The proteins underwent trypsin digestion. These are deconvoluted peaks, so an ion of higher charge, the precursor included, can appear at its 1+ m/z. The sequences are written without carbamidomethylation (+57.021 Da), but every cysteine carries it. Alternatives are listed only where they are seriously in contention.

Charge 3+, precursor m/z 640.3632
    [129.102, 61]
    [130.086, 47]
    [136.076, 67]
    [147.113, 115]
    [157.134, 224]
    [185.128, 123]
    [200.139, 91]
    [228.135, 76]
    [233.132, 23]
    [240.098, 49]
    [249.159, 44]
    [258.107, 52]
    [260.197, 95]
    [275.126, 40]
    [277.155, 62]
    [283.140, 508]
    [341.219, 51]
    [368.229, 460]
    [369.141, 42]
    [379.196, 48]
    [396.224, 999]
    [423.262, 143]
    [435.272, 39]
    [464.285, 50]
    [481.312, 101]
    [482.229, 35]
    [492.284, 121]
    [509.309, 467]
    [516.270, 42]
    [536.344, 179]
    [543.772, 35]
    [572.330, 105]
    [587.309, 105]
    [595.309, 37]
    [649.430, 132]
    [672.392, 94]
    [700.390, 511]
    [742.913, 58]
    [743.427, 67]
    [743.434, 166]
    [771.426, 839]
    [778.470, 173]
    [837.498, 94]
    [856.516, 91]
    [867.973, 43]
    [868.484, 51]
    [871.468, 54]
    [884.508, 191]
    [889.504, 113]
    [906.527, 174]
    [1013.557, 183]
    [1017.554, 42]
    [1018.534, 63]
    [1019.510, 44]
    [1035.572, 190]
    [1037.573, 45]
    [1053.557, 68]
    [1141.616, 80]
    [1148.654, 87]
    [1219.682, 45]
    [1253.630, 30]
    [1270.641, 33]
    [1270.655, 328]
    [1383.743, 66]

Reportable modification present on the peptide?
No, none.

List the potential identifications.
AIIHHQAIEQEILYIK, 99%

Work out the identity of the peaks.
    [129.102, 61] y(1)-H2O
    [130.086, 47] y(1)-NH3
    [136.076, 67] imm. Y
    [147.113, 115] y(1)
    [157.134, 224] a(2)
    [185.128, 123] b(2)
    [200.139, 91] unknown
    [228.135, 76] unknown
    [233.132, 23] unknown
    [240.098, 49] int. EQ-H2O
    [249.159, 44] int. LY-CO
    [258.107, 52] int. EQ
    [260.197, 95] y(2)
    [275.126, 40] int. HH
    [277.155, 62] int. LY
    [283.140, 508] unknown
    [341.219, 51] unknown
    [368.229, 460] unknown
    [369.141, 42] unknown
    [379.196, 48] unknown
    [396.224, 999] unknown
    [423.262, 143] y(3)
    [435.272, 39] b(4)
    [464.285, 50] unknown
    [481.312, 101] unknown
    [482.229, 35] unknown
    [492.284, 121] unknown
    [509.309, 467] unknown
    [516.270, 42] int. IHHQ
    [536.344, 179] y(4)
    [543.772, 35] unknown
    [572.330, 105] b(5)
    [587.309, 105] unknown
    [595.309, 37] unknown
    [649.430, 132] y(5)
    [672.392, 94] a(6)
    [700.390, 511] b(6)
    [742.913, 58] y(12)²⁺
    [743.427, 67] unknown
    [743.434, 166] a(7)
    [771.426, 839] b(7)
    [778.470, 173] y(6)
    [837.498, 94] unknown
    [856.516, 91] a(8)
    [867.973, 43] y(14)²⁺
    [868.484, 51] unknown
    [871.468, 54] unknown
    [884.508, 191] b(8)
    [889.504, 113] y(7)-NH3
    [906.527, 174] y(7)
    [1013.557, 183] b(9)
    [1017.554, 42] y(8)-H2O
    [1018.534, 63] y(8)-NH3
    [1019.510, 44] unknown
    [1035.572, 190] y(8)
    [1037.573, 45] unknown
    [1053.557, 68] unknown
    [1141.616, 80] b(10)
    [1148.654, 87] y(9)
    [1219.682, 45] y(10)
    [1253.630, 30] b(11)-NH3
    [1270.641, 33] unknown
    [1270.655, 328] b(11)
    [1383.743, 66] b(12)